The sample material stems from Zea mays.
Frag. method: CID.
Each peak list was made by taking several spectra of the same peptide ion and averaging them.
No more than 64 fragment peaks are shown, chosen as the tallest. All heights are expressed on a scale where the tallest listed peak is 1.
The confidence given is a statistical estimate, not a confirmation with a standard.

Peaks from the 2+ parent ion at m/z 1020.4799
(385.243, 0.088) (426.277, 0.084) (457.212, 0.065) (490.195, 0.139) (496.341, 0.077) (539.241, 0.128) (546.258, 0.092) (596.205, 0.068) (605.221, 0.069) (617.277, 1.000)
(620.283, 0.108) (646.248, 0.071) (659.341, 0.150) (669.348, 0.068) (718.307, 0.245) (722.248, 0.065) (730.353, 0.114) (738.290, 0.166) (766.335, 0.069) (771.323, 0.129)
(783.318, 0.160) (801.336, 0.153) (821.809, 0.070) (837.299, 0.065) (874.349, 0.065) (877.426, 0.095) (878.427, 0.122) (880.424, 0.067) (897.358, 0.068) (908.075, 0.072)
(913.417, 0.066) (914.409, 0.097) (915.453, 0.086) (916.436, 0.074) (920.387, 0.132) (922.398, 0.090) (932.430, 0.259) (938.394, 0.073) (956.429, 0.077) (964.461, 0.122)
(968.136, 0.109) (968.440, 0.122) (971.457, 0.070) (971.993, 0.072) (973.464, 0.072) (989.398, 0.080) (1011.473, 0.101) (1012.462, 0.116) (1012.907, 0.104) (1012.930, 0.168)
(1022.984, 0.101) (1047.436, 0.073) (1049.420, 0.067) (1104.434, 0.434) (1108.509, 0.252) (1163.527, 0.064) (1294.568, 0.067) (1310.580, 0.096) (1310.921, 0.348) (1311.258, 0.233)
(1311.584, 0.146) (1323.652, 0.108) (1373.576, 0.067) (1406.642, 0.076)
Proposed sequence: LSC[+57.0215]ELDTISGSFLPNC[+57.0215]AR - high, 90%
PTMs: carbamidomethylation on C3 and carbamidomethylation on C16
Elemental formula: C85H138N24O30S2
Theoretical neutral mass: 2038.9452 Da
Intensity explained: 36%
Backbone bonds with an ion: 7 of 17
Order taken from the database: L1-E4, L5-D6, T7-I8, S9-G10, P14-R18
Assigned peaks:
ion	m/z
b4	490.20
y10-NH3++	546.26
y5	617.28
b6	718.31
y6	730.35
b7-H2O	801.34
y7	877.43
b8-H2O	914.41
b8	932.43
y8	964.46
precursor-H2O++	1011.47
y10	1108.51
b11	1163.53
b12	1310.58
b12 13C	1311.58